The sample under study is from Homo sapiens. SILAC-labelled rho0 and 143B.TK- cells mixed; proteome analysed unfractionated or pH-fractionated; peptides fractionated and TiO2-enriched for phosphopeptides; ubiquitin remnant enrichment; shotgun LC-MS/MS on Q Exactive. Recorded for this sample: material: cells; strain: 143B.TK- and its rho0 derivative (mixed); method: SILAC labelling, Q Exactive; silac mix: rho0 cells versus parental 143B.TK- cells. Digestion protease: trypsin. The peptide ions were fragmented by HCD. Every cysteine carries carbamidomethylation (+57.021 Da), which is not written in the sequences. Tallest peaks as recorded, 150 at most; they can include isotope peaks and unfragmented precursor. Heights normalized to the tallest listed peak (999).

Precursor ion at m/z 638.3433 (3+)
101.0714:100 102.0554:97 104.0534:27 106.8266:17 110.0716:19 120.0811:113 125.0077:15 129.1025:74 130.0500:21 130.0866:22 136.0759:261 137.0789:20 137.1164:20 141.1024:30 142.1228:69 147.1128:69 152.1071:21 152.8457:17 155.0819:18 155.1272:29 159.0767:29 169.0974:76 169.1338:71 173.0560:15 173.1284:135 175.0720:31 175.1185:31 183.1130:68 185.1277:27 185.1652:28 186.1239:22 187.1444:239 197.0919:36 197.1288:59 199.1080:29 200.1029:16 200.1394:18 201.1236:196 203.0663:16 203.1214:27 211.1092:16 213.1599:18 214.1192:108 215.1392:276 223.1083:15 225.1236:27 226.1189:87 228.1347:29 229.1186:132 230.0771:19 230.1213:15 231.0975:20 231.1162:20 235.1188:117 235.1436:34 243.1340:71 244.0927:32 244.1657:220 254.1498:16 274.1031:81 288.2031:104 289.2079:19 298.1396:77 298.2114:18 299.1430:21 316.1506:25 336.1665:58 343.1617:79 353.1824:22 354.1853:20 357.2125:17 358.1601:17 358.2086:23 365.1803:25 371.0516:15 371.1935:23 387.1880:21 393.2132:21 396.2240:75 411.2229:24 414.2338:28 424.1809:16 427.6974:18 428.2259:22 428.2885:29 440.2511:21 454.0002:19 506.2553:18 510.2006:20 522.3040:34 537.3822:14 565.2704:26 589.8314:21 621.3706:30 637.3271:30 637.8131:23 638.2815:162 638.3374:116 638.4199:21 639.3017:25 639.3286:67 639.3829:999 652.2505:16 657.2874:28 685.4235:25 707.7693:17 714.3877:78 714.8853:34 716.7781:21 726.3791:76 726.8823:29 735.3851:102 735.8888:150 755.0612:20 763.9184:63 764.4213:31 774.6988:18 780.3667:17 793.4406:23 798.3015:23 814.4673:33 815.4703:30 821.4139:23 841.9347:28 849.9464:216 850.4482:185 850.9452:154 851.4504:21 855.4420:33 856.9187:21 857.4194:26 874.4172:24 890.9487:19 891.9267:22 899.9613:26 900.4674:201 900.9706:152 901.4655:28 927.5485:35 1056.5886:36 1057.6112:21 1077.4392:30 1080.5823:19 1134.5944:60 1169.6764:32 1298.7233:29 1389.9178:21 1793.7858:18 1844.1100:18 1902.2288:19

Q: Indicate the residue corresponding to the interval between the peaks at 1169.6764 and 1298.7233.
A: Observed difference: 129.0469. Matching residue: glutamate (E). Residue mass: 129.0426.

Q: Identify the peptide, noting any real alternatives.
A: LTGDVEELEIQ(+0.98)EKPALK
P(correct): 99%

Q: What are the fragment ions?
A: 147.11 [y1], 428.29 [y4], 685.42 [y6], 814.47 [y7], 927.55 [y8], 1056.59 [y9], 1169.68 [y10], 1298.72 [y11], 714.39 [y12²⁺], 763.92 [y13²⁺], 849.95 [y15²⁺], 900.47 [y16²⁺], 215.14 [b2], 387.19 [b4], 857.42 [b8], 129.10 [y1-H2O], 130.09 [y1-NH3], 197.13 [b2-H2O], 254.15 [b3-H2O], 187.14 [a2], 244.17 [a3], 638.34 [precursor³⁺], 274.10 [int TGD], 358.16 [int VEE], 102.06 [immonium E], 714.89 [y12²⁺ 13C], 764.42 [y13²⁺ 13C], 815.47 [y7 13C], 850.45 [y15²⁺ 13C], 850.95 [y15²⁺ 13C2], 851.45 [y15²⁺ 13C3], 900.97 [y16²⁺ 13C], 901.47 [y16²⁺ 13C2]

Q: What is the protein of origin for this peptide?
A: Cleavage and polyadenylation specificity factor subunit 3 (CPSF3, Q9UKF6), residues 533 to 549.

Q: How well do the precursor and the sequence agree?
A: Calculation gives m/z 638.3420, hence an error of +2.1 ppm.

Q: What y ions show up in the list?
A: y1, y4, y6, y7, y8, y9, y10, y11, y12, y13, y15 and y16.

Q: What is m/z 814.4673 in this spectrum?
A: For m/z 814.4673, the assignment is y7: the last 7 residues (QEKPALK), charge 1+.